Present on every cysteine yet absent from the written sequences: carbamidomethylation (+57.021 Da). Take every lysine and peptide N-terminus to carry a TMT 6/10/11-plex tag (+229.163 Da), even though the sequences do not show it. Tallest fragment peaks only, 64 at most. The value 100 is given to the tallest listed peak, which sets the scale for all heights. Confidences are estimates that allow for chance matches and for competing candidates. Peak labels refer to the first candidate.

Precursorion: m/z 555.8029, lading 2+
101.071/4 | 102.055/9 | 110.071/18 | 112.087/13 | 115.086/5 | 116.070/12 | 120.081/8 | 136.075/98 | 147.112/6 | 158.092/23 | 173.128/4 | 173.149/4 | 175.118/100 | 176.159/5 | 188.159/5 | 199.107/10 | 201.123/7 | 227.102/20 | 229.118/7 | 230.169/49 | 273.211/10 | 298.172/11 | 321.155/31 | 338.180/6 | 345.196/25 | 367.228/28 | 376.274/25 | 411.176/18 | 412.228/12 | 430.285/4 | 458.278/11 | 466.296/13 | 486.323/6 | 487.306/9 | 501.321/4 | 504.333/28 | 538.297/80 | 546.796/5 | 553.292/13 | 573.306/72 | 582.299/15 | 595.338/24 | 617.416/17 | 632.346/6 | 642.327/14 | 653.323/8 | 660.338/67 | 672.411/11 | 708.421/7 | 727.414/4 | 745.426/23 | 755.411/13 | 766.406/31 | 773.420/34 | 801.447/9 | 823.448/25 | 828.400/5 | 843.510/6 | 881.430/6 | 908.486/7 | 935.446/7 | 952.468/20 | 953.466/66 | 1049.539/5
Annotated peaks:
* 112.09 = imm R-17
* 136.08 = imm Y
* 158.09 = y1-17
* 173.13 = int SL-28
* 175.12 = y1
* 201.12 = int SL
* 229.12 = int LD
* 230.17 = intact tag
* 321.16 = y2-17
* 338.18 = y2
* 345.20 = b1
* 430.29 = a2
* 458.28 = b2
* 538.30 = y4
* 546.80 = precursor-18^2
* 573.31 = b3
* 632.35 = a4
* 642.33 = b4-18
* 653.32 = y5
* 660.34 = b4
* 745.43 = a5
* 755.41 = b5-18
* 766.41 = y6
* 773.42 = b5
Rank 1: DLDSLYR (prob. 99%)
Modified residues: only the fixed ones; Formula: C46[13C]4H80N11[15N]O16; Matched intensity: 59%; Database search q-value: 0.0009; Source protein: Thioredoxin domain-containing protein (NEMVEDRAFT_v1g191864, A7SNX3); Taxon: Nematostella vectensis

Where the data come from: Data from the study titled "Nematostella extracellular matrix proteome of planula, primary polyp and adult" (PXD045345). The sample comes from Nematostella vectensis. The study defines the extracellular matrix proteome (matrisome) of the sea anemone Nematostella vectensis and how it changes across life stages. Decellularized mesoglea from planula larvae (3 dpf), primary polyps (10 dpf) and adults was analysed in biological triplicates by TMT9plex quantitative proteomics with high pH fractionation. Enzyme: trypsin. The data come from Q Exactive.